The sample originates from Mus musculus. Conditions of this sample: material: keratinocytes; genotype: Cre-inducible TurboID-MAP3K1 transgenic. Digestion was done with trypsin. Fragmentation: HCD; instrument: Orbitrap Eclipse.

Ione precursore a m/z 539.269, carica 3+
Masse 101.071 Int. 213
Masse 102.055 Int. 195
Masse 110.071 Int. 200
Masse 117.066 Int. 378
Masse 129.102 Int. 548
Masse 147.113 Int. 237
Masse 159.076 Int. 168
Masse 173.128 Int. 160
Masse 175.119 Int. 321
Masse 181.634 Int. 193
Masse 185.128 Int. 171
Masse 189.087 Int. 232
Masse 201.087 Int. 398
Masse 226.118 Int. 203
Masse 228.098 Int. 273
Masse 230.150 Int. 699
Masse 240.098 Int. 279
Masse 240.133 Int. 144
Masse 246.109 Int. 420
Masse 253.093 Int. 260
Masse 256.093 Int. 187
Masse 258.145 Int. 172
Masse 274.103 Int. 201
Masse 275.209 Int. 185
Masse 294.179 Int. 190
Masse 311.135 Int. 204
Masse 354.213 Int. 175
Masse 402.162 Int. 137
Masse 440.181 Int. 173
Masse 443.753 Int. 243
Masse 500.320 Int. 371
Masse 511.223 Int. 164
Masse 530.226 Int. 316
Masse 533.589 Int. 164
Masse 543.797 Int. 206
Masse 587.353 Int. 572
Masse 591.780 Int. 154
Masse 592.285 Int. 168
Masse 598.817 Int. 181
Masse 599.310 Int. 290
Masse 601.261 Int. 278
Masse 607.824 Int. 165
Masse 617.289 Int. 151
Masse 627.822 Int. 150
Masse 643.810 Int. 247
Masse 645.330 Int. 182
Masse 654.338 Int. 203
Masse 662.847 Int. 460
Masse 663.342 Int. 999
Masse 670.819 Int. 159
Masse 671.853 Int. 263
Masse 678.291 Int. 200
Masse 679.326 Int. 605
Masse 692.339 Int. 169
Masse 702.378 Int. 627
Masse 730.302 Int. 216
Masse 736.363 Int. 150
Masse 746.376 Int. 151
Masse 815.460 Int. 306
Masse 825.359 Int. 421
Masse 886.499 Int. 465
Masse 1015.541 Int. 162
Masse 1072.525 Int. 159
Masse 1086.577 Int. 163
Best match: [Carbamidomethyl]-SEQQAEALDSPQKK - 65% or SE[Carbamidomethyl]QQAEALDSPQKK - 10%
Fragment ions (first sequence): 101.07 Imm-Q | 102.06 Imm-E | 117.07 a1+ | 129.10 y1-H2O+ | 147.11 y1+ | 185.13 int AL | 201.09 int AE | 226.12 int PQ | 246.11 a2+ | 256.09 b2-H2O+ | 274.10 b2+ | 275.21 y2+ | 294.18 y5++ | 354.21 int PQK | 402.16 b3+ | 443.75 y8++ | 500.32 y4+ | 530.23 b4+ | 533.59 p-NH3+++ | 543.80 y10++ | 587.35 y5+ | 598.82 y11-H2O++ | 599.31 y11-NH3++ | 601.26 b5+ | 607.82 y11++ | 662.85 y12-H2O++ | 663.34 y12-NH3++ | 671.85 y12++ | 702.38 y6+ | 730.30 b6+ | 815.46 y7+ | 886.50 y8+ | 1015.54 y9+ | 1086.58 y10+